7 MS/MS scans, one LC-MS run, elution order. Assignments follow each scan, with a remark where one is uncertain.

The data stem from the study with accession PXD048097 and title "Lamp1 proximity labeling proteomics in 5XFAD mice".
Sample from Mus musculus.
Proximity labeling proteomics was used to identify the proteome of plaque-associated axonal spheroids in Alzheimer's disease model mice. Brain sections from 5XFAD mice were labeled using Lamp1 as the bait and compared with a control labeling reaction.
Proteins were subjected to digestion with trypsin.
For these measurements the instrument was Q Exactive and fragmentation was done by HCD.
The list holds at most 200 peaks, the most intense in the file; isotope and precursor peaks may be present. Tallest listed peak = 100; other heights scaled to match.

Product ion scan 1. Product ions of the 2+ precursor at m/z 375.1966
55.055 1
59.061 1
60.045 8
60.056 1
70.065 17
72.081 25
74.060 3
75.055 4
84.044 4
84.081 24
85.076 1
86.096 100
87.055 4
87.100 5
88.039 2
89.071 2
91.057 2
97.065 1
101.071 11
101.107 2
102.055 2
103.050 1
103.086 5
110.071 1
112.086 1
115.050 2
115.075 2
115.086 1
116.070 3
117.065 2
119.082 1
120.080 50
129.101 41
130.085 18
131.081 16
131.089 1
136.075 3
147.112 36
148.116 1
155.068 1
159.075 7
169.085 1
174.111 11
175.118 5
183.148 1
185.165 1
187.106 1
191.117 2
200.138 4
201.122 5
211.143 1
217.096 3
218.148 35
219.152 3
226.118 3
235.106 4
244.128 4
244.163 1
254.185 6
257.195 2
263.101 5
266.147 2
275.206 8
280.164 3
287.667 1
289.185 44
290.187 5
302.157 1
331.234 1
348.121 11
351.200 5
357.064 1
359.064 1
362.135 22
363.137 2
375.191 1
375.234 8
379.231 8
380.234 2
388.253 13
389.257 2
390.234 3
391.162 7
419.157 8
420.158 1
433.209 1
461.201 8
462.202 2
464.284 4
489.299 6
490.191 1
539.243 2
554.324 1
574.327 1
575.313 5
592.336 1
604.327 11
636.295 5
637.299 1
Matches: {"LPC[Trioxidation]VAAK": "fairly high"}
Cleavages seen: 6 of 6; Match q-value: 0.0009; Neutral mass: 748.379 Da
Labelled peaks: 147.112 y1; 218.148 y2; 289.185 y3; 388.253 y4; 539.243 y5; 636.295 y6; 211.143 b2; 362.135 b3; 461.201 b4; 129.101 y1-H2O; 130.085 y1-NH3; 200.138 y2-H2O; 201.122 y2-NH3; 183.148 a2; 433.209 a4; 375.191 prec++; 348.121 internal-PC[Trioxidation]V; 419.157 internal-PC[Trioxidation]VA; 490.191 internal-PC[Trioxidation]VAA; 70.065 immonium P; 72.081 immonium V; 84.081 immonium K-NH3; 86.096 immonium L/I; 101.107 immonium K; 87.100 immonium L/I isotope; 131.089 y1-NH3 isotope; 148.116 y1 isotope; 219.152 y2 isotope; 290.187 y3 isotope; 363.137 b3 isotope; 389.257 y4 isotope; 420.158 internal-PC[Trioxidation]VA isotope; 462.202 b4 isotope; 637.299 y6 isotope

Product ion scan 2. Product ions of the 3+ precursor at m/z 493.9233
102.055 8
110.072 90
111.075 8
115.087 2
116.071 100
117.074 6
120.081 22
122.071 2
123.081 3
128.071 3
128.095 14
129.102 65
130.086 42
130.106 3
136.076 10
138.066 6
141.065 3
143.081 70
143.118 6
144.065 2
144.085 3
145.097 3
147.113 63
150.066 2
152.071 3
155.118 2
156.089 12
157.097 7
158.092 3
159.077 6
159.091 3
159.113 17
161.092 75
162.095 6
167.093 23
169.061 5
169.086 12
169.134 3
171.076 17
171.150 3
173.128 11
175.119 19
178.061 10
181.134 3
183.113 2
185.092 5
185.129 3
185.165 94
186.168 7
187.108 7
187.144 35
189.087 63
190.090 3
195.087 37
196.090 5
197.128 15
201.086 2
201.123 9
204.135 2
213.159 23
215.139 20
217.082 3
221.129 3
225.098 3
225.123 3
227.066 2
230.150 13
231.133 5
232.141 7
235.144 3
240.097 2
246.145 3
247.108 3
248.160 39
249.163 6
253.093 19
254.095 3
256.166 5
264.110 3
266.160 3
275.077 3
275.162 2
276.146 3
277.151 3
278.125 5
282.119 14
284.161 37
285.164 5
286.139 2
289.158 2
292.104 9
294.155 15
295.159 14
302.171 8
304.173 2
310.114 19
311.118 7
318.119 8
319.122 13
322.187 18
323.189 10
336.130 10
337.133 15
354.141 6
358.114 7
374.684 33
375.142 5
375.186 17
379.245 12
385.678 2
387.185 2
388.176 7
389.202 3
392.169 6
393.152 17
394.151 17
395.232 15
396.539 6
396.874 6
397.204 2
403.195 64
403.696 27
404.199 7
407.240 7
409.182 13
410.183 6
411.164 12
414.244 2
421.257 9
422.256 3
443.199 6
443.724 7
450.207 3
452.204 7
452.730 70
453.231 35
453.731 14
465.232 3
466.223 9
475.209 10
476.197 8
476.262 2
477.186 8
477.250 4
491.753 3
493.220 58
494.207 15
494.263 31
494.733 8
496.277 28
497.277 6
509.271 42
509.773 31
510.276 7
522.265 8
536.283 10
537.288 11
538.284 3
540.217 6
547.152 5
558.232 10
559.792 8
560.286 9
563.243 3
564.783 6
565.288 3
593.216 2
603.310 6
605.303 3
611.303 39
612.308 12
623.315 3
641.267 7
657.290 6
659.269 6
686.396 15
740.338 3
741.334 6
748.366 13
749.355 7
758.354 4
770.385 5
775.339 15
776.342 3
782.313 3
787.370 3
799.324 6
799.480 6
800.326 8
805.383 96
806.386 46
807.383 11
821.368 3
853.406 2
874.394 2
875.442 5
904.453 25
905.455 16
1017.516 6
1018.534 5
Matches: no peptide assigned
Neutral mass: 1478.748 Da

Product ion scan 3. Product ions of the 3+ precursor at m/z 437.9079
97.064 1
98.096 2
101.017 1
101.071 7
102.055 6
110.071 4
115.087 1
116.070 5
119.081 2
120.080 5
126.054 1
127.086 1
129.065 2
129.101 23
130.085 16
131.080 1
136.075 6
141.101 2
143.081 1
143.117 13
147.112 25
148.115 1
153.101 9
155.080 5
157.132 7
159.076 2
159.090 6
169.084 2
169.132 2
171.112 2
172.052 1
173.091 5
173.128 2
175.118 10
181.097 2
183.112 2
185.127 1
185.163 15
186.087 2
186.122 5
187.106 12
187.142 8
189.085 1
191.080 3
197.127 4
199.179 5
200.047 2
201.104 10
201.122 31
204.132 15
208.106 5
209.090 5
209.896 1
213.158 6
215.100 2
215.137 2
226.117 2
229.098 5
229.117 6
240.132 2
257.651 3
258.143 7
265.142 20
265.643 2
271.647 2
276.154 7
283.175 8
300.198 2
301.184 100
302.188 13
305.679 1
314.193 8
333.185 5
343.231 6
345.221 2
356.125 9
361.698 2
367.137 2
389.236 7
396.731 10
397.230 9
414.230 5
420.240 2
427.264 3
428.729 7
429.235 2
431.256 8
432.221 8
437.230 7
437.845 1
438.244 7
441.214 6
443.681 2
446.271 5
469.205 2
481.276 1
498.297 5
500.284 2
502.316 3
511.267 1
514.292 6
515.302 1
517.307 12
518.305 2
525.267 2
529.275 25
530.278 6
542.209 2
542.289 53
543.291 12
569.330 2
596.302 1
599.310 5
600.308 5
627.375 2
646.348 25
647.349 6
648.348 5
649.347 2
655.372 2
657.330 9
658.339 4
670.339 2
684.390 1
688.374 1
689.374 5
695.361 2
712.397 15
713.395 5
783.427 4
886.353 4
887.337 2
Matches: unidentified
Neutral mass: 1310.702 Da

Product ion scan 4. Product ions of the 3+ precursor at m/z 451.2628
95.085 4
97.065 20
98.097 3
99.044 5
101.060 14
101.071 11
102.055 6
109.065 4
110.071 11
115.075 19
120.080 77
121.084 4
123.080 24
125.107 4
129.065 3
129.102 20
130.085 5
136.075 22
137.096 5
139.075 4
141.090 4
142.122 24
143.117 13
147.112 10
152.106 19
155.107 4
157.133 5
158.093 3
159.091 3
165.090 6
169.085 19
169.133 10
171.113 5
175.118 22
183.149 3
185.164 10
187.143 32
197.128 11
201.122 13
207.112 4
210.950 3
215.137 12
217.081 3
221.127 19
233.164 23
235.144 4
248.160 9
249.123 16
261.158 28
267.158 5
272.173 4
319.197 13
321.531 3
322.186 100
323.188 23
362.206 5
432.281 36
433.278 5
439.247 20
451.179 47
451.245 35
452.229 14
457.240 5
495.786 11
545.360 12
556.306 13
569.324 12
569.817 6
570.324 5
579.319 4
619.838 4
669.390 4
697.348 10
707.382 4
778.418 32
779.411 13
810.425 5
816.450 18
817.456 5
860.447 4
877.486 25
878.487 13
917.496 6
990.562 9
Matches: {"LTFLVAQK[Methyl]DFR": "medium", "LTFLVAQKD[Methyl]FR": "very low"}
Too few site-determining ions to place the modification firmly.
Neutral mass: 1350.767 Da
Labelled peaks, assuming the first: 175.118 y1; 322.186 y2; 579.319 y4; 707.382 y5; 778.418 y6; 877.486 y7; 439.247 y7++; 990.562 y8; 495.786 y8++; 569.324 y9++; 619.838 y10++; 215.137 b2; 362.206 b3; 158.093 y1-NH3; 860.447 y7-NH3; 197.128 b2-H2O; 187.143 a2; 457.240 internal-AQK[Methyl]D; 101.071 immonium Q; 120.080 immonium F; 121.084 immonium F isotope; 323.188 y2 isotope; 878.487 y7 isotope

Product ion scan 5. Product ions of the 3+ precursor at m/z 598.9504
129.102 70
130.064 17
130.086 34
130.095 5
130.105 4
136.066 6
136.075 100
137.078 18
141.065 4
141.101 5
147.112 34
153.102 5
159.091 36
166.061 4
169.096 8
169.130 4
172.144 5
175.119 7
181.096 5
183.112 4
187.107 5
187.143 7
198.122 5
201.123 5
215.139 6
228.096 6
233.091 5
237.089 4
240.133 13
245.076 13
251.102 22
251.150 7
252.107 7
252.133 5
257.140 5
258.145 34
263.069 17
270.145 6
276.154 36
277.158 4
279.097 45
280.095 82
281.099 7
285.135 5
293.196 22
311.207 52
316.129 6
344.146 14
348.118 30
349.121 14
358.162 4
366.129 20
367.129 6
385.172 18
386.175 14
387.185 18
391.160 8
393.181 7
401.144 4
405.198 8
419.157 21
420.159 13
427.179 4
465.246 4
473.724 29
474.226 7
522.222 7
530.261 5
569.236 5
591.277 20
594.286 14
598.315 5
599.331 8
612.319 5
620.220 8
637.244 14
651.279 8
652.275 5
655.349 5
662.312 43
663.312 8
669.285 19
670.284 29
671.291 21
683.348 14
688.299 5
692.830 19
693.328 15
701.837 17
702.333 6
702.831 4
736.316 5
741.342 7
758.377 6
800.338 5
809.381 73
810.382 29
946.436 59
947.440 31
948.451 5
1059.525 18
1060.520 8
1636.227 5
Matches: {"KC[Trioxidation]IEDVIHFAWEEK": "low"}
Neutral mass: 1793.829 Da
Labelled peaks: 147.112 y1; 276.154 y2; 405.198 y3; 591.277 y4; 662.312 y5; 809.381 y6; 946.436 y7; 473.724 y7++; 1059.525 y8; 530.261 y8++; 701.837 y11++; 758.377 y12++; 280.095 b2; 393.181 b3; 522.222 b4; 637.244 b5; 736.316 b6; 129.102 y1-H2O; 130.086 y1-NH3; 258.145 y2-H2O; 387.185 y3-H2O; 692.830 y11-H2O++; 263.069 b2-NH3; 620.220 b5-NH3; 245.076 internal-ED; 251.150 internal-IH; 257.140 internal-HF-CO; 285.135 internal-HF; 316.129 internal-WE; 344.146 internal-EDV; 358.162 internal-IED; 465.246 internal-DVIH; 159.091 immonium W; 277.158 y2 isotope; 281.099 b2 isotope; 474.226 y7++ isotope; 663.312 y5 isotope; 693.328 y11-H2O++ isotope; 702.333 y11++ isotope; 702.831 y11++ 2nd isotope; 810.382 y6 isotope; 947.440 y7 isotope; 948.451 y7 2nd isotope; 1060.520 y8 isotope

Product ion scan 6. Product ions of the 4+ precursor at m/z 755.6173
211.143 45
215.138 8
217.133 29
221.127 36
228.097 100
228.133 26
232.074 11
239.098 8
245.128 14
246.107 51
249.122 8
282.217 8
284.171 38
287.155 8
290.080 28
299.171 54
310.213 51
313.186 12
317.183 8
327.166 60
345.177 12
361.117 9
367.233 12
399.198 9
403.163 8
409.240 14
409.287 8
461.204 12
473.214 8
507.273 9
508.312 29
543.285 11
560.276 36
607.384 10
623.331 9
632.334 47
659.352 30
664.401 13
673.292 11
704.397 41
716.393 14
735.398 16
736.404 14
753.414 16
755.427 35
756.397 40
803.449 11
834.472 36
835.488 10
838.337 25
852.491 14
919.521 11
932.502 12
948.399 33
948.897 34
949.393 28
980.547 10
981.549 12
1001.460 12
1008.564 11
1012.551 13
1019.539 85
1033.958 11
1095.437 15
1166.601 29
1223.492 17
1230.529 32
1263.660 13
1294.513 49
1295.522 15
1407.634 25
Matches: {"SGTVPTPLVVGLGAAC[Carbamidomethyl]ELAQQEM[Oxidation]EYDHK at M+3": "high"}
Cleavages seen: 14 of 27; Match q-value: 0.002; Neutral mass: 3018.440 Da (M+3 peak)
Labelled peaks: 284.171 y2; 399.198 y3; 838.337 y6; 1095.437 y8; 1223.492 y9; 1294.513 y10; 1407.634 y11; 948.399 y16++; 246.107 b3; 345.177 b4; 543.285 b6; 753.414 b8; 852.491 b9; 1008.564 b11; 673.292 y5-H2O; 1230.529 y10-CH4SO; 228.097 b3-H2O; 327.166 b4-H2O; 735.398 b8-H2O; 834.472 b9-H2O; 317.183 a4; 228.133 internal-GLG; 299.171 internal-GLGA; 310.213 internal-PLV; 313.186 internal-LAQ; 361.117 internal-AC[Carbamidomethyl]E; 403.163 internal-C[Carbamidomethyl]EL; 508.312 internal-PTPLV; 607.384 internal-PTPLVV; 736.404 b8-H2O isotope; 948.897 y16++ isotope; 949.393 y16++ 2nd isotope; 1295.522 y10 isotope

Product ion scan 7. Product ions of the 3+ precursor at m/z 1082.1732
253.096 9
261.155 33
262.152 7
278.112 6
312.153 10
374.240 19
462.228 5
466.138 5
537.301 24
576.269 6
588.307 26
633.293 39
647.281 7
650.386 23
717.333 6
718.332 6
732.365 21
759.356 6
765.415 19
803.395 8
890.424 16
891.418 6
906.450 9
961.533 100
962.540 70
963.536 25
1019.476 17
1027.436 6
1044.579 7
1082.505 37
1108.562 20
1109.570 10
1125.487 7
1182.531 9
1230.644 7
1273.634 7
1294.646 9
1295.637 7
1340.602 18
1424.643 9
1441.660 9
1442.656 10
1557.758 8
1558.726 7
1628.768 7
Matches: {"YTDPHNTQSPFGSALADFWM[Oxidation]PVDLYIGGK at M+1": "medium", "YTDPHN[Deamidated]TQSPFGSALADFWM[Oxidation]PVDLYIGGK": "very low"}
Deamidation and a 13C precursor both add about 1 Da.
Neutral mass: 3243.498 Da (M+1 peak)
Labelled peaks, assuming the first: 261.155 y3; 374.240 y4; 537.301 y5; 650.386 y6; 765.415 y7; 961.533 y9; 1108.562 y10; 1294.646 y11; 906.450 y16++; 1230.644 y11-CH4SO; 312.153 internal-PVD; 962.540 y9 isotope; 963.536 y9 2nd isotope; 1109.570 y10 isotope